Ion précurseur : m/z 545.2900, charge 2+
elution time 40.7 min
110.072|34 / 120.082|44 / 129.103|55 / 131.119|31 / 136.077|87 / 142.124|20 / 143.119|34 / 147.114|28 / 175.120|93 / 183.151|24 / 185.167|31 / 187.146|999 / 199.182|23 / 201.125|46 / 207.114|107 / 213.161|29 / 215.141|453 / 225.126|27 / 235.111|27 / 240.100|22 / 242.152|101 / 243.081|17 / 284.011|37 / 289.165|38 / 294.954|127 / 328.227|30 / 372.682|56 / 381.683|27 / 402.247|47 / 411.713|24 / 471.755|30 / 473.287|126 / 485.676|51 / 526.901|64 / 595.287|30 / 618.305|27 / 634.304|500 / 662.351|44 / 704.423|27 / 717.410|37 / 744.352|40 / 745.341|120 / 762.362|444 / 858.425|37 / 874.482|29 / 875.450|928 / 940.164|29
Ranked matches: {"TILQ(deam)C(cam)ALNR": "fair", "TILQC(cam)ALN(deam)R": "speculative"}
Organism: Homo sapiens
Measured neutral mass: 1088.565 Da
Peaks accounted for (best match): y1 175.120, a2 187.146, b2 215.141, y2 289.165, b3 328.227, y6^2+ 381.683, y3 402.247, y4 473.287, y6-NH3 745.341, y6 762.362, y7-NH3 858.425, y7 875.450

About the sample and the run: This one is from Homo sapiens. The protease here was trypsin. The spectra were recorded with HCD fragmentation.